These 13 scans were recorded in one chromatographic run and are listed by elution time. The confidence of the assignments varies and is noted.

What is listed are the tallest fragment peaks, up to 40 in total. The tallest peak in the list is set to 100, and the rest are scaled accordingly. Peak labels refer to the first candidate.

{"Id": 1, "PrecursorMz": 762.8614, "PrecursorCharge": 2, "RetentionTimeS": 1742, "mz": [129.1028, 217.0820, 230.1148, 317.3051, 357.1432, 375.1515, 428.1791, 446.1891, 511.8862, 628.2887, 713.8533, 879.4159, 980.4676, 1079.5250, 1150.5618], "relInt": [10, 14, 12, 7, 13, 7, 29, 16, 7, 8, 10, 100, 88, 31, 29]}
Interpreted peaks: 217.0820 b2, 230.1148 int(SAA), 357.1432 b4-H2O, 375.1515 b4, 428.1791 b5-H2O, 446.1891 b5, 628.2887 b7-H2O, 879.4159 y9, 980.4676 y10, 1079.5250 y11, 1150.5618 y12
Potential peptides:
1) SQ[+0.9840]SAAVTPSSSTSSAR (prob. 0.90)
Mods: deamidation on Q2

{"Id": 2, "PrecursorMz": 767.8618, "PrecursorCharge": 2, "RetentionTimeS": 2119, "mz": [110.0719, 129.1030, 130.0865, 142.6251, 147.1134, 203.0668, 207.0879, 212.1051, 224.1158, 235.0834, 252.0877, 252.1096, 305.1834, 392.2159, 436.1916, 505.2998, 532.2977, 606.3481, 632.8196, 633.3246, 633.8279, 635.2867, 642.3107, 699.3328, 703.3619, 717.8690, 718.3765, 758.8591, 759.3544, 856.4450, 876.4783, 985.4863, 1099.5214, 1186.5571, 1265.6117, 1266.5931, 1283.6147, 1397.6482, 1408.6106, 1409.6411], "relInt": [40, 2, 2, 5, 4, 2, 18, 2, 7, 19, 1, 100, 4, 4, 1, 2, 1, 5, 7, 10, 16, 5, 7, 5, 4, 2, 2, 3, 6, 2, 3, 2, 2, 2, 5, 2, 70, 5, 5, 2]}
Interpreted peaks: 110.0719 imm(H), 129.1030 y1-H2O, 130.0865 y1-NH3, 147.1134 y1, 212.1051 int(NP), 224.1158 a2, 235.0834 b2-NH3, 252.1096 b2, 305.1834 y3, 392.2159 y4, 436.1916 b4, 505.2998 y5, 606.3481 y6, 635.2867 b12-H2O++, 642.3107 y12++, 699.3328 y13++, 758.8591 prec-H2O++, 759.3544 prec-NH3++, 856.4450 y8, 985.4863 y9, 1099.5214 y10, 1186.5571 y11, 1265.6117 y12-H2O, 1266.5931 y12-NH3, 1283.6147 y12, 1397.6482 y13
Potential peptides:
1) HNPSNQ[+0.9840]SYTLSGTK (prob. 0.95)
Mods: deamidation on Q6

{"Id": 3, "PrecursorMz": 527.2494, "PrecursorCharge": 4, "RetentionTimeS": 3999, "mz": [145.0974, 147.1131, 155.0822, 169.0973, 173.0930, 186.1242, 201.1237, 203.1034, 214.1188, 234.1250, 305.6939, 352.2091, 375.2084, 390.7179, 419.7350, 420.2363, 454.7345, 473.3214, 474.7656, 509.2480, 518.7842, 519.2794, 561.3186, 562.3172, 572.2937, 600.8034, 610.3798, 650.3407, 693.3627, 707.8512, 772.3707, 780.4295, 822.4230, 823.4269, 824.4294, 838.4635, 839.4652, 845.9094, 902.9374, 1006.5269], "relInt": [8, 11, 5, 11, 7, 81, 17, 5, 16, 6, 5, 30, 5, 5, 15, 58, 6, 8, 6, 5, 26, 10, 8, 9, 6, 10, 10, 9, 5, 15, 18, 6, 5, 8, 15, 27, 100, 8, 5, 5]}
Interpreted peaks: 145.0974 a2, 147.1131 y1, 155.0822 b2-H2O, 173.0930 b2, 352.2091 y6++, 572.2937 y10++, 600.8034 y11++, 650.3407 y12++, 707.8512 y13++, 772.3707 y14++, 845.9094 y15++, 902.9374 y16++, 1006.5269 y9
Potential peptides:
1) ATENFEDVGHSTDARELSK (prob. 0.99)
Mods: none

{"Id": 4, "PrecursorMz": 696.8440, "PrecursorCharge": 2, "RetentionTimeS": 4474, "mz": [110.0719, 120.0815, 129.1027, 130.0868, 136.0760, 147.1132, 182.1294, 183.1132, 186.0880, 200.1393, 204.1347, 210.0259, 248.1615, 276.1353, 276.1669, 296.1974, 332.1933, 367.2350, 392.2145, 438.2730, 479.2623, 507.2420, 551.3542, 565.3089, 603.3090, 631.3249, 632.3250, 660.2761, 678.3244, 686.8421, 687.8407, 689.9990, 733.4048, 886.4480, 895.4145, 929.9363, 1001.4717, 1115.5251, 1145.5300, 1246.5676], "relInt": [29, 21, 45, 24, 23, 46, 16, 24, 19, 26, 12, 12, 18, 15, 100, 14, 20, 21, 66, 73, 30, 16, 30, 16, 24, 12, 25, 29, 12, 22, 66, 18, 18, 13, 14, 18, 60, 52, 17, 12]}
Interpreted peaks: 129.1027 y1-H2O, 130.0868 y1-NH3, 147.1132 y1, 248.1615 y2, 392.2145 y4, 507.2420 y5, 632.3250 y11++, 660.2761 b5, 687.8407 prec-H2O++, 733.4048 y7, 886.4480 b7, 1001.4717 b8, 1145.5300 b10, 1246.5676 b11
Potential peptides:
1) ERVC[+57.0215]N[+0.9840]LIDSGTK (prob. 0.98)
Mods: carbamidomethylation on C4 and deamidation on N5

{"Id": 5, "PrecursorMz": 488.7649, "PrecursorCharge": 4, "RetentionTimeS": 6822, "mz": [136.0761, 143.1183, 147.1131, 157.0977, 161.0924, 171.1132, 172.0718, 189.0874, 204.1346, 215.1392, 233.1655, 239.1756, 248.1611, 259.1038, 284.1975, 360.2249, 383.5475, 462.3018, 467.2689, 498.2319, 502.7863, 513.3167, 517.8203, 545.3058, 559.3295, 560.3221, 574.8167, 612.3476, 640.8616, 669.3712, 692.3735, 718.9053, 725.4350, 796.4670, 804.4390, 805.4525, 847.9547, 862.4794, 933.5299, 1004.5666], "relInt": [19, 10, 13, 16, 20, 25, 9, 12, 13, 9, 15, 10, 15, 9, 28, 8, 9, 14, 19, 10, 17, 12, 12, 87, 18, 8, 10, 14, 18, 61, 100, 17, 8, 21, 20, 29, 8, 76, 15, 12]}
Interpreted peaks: 136.0761 imm(Y), 147.1131 y1, 157.0977 b2, 248.1611 y2, 259.1038 int(SGN), 467.2689 y8++, 498.2319 b6-H2O, 502.7863 y9++, 559.3295 y10++, 612.3476 y5, 640.8616 y11++, 669.3712 y12++, 718.9053 y13++, 725.4350 y6, 796.4670 y7, 804.4390 y15++, 847.9547 y16++, 933.5299 y8, 1004.5666 y9
Potential peptides:
1) GVTSGNVGYLAHAIHQVTK (prob. 0.99)
Mods: none

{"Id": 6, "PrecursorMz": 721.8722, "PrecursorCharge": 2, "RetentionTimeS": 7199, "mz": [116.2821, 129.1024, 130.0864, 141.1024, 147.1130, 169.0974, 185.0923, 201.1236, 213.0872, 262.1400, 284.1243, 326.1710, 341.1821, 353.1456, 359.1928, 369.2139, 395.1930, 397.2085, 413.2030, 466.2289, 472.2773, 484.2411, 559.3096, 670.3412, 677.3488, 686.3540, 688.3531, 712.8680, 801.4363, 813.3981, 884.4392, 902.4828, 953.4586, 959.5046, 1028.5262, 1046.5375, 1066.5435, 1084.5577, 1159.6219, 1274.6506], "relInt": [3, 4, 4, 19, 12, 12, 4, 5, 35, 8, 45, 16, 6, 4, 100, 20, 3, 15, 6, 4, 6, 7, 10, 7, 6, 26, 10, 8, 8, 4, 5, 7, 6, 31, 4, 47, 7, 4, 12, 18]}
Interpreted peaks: 129.1024 y1-H2O, 130.0864 y1-NH3, 141.1024 a2, 147.1130 y1, 169.0974 b2, 185.0923 int(PD-CO), 201.1236 int(LS), 213.0872 int(PD), 262.1400 y2, 284.1243 b3, 326.1710 int(PDL), 341.1821 y3-H2O, 359.1928 y3, 369.2139 a4, 397.2085 b4, 413.2030 int(PDLS), 466.2289 b5-H2O, 472.2773 y4, 484.2411 b5, 559.3096 y5, 670.3412 y6-H2O, 677.3488 y13-H2O++, 686.3540 y13++, 688.3531 y6, 712.8680 prec-H2O++, 801.4363 y7, 884.4392 b9, 902.4828 y8, 953.4586 b10-H2O, 959.5046 y9, 1028.5262 y10-H2O, 1046.5375 y10, 1066.5435 b11-H2O, 1084.5577 b11, 1159.6219 y11, 1274.6506 y12
Potential peptides:
1) APDLSGTLESIPDK (prob. 0.99)
Mods: none

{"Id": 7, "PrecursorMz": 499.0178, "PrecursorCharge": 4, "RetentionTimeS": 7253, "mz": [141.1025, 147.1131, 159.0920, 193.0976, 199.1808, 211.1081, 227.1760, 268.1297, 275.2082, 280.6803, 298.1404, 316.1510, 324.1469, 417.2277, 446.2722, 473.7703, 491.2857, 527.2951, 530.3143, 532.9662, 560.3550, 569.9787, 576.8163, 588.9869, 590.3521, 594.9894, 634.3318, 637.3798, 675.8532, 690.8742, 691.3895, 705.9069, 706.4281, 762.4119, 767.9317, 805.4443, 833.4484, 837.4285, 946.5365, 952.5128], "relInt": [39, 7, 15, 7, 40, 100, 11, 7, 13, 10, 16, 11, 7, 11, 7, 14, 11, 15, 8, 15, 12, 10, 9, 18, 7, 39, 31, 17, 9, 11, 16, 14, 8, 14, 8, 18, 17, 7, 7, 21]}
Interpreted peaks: 147.1131 y1, 159.0920 imm(W), 193.0976 b2-H2O, 199.1808 int(II-CO), 211.1081 b2, 227.1760 int(II), 268.1297 b3, 280.6803 y4++, 324.1469 int(WH), 417.2277 y7++, 473.7703 y8++, 530.3143 y9++, 532.9662 y13+++, 560.3550 y4, 594.9894 y15+++, 637.3798 y11++, 705.9069 y12++, 762.4119 y6, 833.4484 y7, 946.5365 y8
Potential peptides:
1) IN[-17.0265]GEWHTIILASDKREK (prob. 0.70)

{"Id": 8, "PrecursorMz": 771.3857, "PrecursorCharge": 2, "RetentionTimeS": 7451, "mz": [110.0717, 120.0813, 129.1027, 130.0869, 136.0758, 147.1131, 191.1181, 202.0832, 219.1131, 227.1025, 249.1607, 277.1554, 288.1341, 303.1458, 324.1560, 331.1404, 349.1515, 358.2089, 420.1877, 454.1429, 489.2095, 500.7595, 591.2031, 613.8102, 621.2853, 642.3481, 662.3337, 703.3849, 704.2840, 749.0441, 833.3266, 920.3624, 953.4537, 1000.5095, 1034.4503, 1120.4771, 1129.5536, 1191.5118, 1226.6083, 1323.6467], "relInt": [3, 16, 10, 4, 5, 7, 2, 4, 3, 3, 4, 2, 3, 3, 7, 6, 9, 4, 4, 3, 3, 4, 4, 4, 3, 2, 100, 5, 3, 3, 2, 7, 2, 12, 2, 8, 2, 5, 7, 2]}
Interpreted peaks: 120.0813 imm(F), 129.1027 y1-H2O, 130.0869 y1-NH3, 147.1131 y1, 191.1181 a2, 219.1131 b2, 227.1025 int(PQ[+0.9840]), 324.1560 int(PPQ[+0.9840]), 500.7595 y9++, 613.8102 y11++, 621.2853 int(PPQ[+0.9840]PAE), 662.3337 y12++, 703.3849 y6, 1000.5095 y9, 1129.5536 y10, 1226.6083 y11
Potential peptides:
1) FAPPQ[+0.9840]PAEPWSSVK (prob. 0.90)
Mods: deamidation on Q5

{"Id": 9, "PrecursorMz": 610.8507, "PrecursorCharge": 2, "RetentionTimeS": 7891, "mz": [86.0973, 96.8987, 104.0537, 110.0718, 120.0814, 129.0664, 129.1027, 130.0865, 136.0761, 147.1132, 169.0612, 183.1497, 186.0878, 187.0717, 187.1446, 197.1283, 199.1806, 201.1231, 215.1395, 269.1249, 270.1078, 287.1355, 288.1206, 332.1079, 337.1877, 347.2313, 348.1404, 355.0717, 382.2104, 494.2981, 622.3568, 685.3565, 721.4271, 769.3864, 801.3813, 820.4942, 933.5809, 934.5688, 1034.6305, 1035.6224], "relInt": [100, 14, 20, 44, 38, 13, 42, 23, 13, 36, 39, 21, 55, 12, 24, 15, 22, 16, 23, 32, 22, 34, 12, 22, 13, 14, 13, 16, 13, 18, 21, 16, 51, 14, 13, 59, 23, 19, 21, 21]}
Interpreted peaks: 86.0973 imm(L/I), 120.0814 imm(F), 129.1027 y1-H2O, 130.0865 y1-NH3, 147.1132 y1, 169.0612 b2-NH3, 186.0878 b2, 187.1446 int(TL-CO), 197.1283 int(TL-H2O), 201.1231 int(TV), 215.1395 int(TL), 269.1249 b3-H2O, 270.1078 b3-NH3, 287.1355 b3, 347.2313 y3, 382.2104 b4-H2O, 494.2981 y4, 622.3568 y5, 721.4271 y6, 820.4942 y7, 933.5809 y8, 1034.6305 y9
Potential peptides:
1) GQTLVVQFTVK as its M+1 isotope (prob. 0.90)
Mods: none

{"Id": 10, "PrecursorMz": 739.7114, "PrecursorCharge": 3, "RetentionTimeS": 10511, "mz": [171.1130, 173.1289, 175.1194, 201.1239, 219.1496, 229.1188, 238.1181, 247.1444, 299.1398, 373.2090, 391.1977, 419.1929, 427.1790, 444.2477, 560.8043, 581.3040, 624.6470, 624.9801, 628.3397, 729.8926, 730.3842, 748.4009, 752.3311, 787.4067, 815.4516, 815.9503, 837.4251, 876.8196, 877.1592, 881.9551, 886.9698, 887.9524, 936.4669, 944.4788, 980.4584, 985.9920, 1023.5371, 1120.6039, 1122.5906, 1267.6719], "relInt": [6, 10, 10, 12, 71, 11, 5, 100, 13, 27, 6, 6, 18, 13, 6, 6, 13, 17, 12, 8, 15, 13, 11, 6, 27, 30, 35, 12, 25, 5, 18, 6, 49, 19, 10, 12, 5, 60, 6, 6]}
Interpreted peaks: 219.1496 a2, 247.1444 b2, 373.2090 y3, 419.1929 int(PTGY), 444.2477 y4, 560.8043 y10++, 581.3040 y5, 624.6470 y17+++, 624.9801 y17+++ isotope, 837.4251 y15++, 887.9524 y16++, 936.4669 y17++, 985.9920 y18++, 1023.5371 y9, 1120.6039 y10, 1267.6719 y11
Potential peptides:
1) VFVPTGYS[+27.9949]AFPSEILHAPEK (prob. 0.80)
2) VFVPT[+27.9949]GYSAFPSEILHAPEK (prob. 0.05)
Localization is not certain.

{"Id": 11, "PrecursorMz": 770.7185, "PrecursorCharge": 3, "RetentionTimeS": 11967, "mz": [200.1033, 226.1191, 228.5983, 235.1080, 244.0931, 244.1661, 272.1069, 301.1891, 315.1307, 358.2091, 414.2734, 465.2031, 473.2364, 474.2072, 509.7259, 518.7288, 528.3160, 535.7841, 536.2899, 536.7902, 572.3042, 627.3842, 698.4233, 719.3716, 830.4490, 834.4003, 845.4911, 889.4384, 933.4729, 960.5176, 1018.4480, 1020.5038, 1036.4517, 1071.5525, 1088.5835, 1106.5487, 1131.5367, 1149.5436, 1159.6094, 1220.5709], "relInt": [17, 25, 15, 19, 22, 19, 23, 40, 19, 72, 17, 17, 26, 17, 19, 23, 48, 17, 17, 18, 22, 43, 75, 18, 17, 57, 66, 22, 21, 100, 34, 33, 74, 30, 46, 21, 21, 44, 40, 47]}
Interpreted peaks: 200.1033 int(AQ), 244.0931 int(QD), 244.1661 y2, 301.1891 y3, 315.1307 int(AQD), 414.2734 y4, 474.2072 b8-H2O++, 509.7259 b9-H2O++, 518.7288 b9++, 528.3160 y5, 535.7841 y10-H2O++, 536.2899 y10-H2O++ isotope, 536.7902 y10-H2O++ 2nd isotope, 627.3842 y6, 698.4233 y7, 845.4911 y8, 960.5176 y9, 1018.4480 b9-H2O, 1036.4517 b9, 1071.5525 y10-NH3, 1088.5835 y10, 1131.5367 b10-H2O, 1149.5436 b10, 1159.6094 y11, 1220.5709 b11
Potential peptides:
1) EGDFQRMTALAQDFAVNLGPK as its M+2 isotope (prob. 0.99)
Mods: none

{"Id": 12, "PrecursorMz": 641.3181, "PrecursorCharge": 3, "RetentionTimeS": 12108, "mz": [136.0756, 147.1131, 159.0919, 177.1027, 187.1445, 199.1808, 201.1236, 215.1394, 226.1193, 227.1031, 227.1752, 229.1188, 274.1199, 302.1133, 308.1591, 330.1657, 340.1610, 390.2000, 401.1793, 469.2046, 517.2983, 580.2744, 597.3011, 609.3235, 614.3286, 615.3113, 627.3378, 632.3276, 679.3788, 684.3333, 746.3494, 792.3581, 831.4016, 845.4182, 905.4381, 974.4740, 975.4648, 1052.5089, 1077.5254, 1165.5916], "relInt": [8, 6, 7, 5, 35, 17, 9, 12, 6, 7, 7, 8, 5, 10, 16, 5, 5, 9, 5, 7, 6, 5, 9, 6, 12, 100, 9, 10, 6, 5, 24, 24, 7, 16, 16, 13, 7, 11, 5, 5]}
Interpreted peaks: 147.1131 y1, 159.0919 imm(W), 187.1445 a2, 201.1236 int(ID-CO), 215.1394 b2, 226.1193 int(PQ), 229.1188 int(ID), 274.1199 int(DW-CO), 302.1133 int(DW), 308.1591 y5++, 330.1657 b3, 340.1610 int(PQN), 390.2000 y3, 401.1793 int(DWV), 469.2046 int(PQNQ[+0.9840]), 597.3011 b5-H2O, 615.3113 b5, 684.3333 b6-H2O, 746.3494 y6, 831.4016 b7-H2O, 845.4182 y7, 1077.5254 b9
Potential peptides:
1) TIDWVSFVEVMPQNQ[+0.9840]K (prob. 0.75)
2) TIDWVSFVEVMPQN[+0.9840]QK (prob. 0.15)
Localization is not certain.

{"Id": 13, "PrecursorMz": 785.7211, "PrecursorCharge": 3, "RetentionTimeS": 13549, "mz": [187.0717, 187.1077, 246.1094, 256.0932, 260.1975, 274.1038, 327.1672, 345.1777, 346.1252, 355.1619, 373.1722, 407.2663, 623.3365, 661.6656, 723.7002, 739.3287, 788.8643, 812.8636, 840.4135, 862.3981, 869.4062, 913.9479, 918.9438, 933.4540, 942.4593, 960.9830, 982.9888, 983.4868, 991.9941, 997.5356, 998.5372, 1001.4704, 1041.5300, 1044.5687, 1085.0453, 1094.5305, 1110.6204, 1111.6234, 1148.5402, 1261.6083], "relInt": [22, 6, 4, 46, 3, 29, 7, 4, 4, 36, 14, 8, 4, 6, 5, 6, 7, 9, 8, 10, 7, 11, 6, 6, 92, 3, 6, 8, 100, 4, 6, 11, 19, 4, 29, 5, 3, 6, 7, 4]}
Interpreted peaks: 187.0717 b2, 187.1077 int(SV), 246.1094 a3, 256.0932 b3-H2O, 260.1975 y2, 274.1038 b3, 345.1777 a4, 355.1619 b4-H2O, 373.1722 b4, 407.2663 y3, 623.3365 y5, 723.7002 y19+++, 840.4135 y14++, 913.9479 y15++, 933.4540 y16-H2O++, 942.4593 y16++, 982.9888 y17-H2O++, 983.4868 y17-NH3++, 991.9941 y17++, 1001.4704 y9, 1041.5300 y18++, 1085.0453 y19++, 1094.5305 b10, 1148.5402 y10
Potential peptides:
1) DASVVGFFRDLFSD[-18.0106]GHSEFLK (prob. 0.60)
2) DASVVGFFRDLFS[-18.0106]DGHSEFLK (prob. 0.25)
Localization is not certain.

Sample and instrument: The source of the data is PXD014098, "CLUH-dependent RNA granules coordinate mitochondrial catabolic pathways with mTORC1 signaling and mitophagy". Species: Mus musculus. Proteins extracted in 4% SDS, acetone precipitated, reduced/alkylated, LysC/trypsin digested, SDB-RPS StageTip desalted; Easy nLC 1000 with 50 cm C18 column, 240 min gradient, Q Exactive Plus DDA top10 HCD; MaxQuant LFQ. Sample details: material: primary hepatocytes; genotype: liver-specific Cluh knockout. Proteolysis was carried out with trypsin. Fragmentation was done with HCD.